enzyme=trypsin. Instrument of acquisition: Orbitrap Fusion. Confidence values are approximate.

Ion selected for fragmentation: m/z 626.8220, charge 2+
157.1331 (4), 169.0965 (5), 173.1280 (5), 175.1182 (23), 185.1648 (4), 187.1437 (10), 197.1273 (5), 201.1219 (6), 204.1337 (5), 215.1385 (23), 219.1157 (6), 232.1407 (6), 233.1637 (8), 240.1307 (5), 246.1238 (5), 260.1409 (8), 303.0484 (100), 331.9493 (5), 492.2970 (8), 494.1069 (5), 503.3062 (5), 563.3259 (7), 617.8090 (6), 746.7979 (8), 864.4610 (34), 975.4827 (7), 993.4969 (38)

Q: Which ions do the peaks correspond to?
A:
mz,ion
175.1182,y(1) +R
232.1407,y(2) +G
492.2970,y(4) +FL
563.3259,y(5) +A
864.4610,y(8) +TAE
993.4969,y(9) +E
260.1409,b(2) +MK
975.4827,y(9)-18
617.8090,prec-18(2+)

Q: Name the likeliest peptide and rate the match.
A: MKETAEAFLGR
Confidence: confident, 99%